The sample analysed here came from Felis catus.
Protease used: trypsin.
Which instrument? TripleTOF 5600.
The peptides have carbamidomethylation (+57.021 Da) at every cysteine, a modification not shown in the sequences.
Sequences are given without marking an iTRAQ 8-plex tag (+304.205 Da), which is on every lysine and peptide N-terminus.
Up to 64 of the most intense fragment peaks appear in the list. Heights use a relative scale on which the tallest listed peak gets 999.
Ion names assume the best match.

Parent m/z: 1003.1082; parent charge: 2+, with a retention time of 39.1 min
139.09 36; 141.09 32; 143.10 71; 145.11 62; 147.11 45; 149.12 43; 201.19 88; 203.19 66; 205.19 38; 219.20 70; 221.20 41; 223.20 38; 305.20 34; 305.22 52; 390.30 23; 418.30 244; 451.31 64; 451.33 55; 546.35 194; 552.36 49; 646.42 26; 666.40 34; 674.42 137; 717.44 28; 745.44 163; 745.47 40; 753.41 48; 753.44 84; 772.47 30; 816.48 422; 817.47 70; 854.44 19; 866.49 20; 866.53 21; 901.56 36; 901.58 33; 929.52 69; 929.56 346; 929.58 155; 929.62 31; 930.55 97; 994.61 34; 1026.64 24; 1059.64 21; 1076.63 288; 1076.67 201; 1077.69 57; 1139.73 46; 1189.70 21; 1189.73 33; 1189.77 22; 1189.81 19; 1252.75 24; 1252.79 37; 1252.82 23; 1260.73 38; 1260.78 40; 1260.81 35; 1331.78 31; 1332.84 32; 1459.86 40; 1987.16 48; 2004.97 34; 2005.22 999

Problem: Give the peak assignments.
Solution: 451.33 [y1 +K] | 552.36 [y2 +T] | 666.40 [y3 +N] | 753.44 [y4 +S] | 866.53 [y5 +L] | 1076.67 [y7 +PL] | 1189.73 [y8 +L] | 1260.78 [y9 +A] | 1459.86 [y11 +QA] | 418.30 [b1 +L] | 546.35 [b2 +Q] | 674.42 [b3 +Q] | 745.44 [b4 +A] | 816.48 [b5 +A] | 929.56 [b6 +L] | 1026.64 [b7 +P] | 1139.73 [b8 +L] | 1252.79 [b9 +L] | 1059.64 [y7-NH3] | 390.30 [a1] | 646.42 [a3] | 994.61 [p-NH3++] | 2005.22 [p]

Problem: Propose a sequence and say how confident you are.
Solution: LQQAALPLLSNTK - 0.99

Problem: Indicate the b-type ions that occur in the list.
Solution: b1, b2, b3, b4, b5, b6, b7, b8 and b9.

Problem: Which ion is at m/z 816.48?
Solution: m/z 816.48 is assigned as b5, that is, the first 5 residues (LQQAA), charge 1+.

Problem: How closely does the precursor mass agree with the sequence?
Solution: Against the calculated m/z of 1003.1169, the error is -8.7 ppm.